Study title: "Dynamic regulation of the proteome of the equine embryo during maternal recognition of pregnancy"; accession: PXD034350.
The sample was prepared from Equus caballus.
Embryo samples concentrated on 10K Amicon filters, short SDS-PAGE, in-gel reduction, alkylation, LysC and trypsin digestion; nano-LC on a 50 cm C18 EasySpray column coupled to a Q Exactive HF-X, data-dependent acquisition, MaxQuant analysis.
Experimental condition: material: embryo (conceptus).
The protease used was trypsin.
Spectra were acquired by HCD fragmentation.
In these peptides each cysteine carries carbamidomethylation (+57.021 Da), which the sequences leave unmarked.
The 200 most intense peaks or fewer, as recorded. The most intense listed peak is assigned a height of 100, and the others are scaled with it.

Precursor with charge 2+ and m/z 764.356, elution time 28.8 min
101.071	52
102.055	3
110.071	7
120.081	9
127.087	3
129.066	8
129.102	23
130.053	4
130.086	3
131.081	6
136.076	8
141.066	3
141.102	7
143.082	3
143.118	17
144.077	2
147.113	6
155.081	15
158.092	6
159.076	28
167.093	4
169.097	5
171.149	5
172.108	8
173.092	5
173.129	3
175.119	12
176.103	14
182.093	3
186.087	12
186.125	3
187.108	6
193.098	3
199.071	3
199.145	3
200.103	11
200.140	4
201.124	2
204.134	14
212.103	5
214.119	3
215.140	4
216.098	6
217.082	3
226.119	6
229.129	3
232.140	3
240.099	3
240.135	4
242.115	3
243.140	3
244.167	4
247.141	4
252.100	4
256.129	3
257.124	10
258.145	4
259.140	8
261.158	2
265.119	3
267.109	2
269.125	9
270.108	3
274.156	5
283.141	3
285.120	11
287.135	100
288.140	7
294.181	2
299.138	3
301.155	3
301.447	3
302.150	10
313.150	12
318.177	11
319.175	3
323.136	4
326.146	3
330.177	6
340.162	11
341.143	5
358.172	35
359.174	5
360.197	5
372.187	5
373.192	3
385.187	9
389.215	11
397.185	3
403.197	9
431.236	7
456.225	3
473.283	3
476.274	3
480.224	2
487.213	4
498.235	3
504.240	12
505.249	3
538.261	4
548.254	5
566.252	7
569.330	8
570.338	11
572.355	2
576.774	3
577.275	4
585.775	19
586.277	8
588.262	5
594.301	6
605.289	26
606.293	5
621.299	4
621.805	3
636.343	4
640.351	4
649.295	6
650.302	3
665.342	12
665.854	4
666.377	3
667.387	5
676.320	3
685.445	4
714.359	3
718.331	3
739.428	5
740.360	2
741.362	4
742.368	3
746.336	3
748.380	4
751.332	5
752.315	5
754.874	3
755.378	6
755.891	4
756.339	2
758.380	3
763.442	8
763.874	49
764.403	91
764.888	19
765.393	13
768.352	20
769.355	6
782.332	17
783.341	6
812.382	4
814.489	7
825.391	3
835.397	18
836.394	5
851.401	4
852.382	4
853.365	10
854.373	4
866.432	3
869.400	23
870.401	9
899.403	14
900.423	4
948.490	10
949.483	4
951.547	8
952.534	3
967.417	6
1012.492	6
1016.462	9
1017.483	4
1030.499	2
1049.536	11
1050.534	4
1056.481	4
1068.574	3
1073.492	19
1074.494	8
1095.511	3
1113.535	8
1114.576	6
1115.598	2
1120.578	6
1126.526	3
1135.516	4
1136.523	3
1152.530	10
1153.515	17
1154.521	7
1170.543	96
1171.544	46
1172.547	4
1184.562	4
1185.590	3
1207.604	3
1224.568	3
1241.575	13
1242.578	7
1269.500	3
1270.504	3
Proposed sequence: unassigned
Neutral mass: 1526.697 Da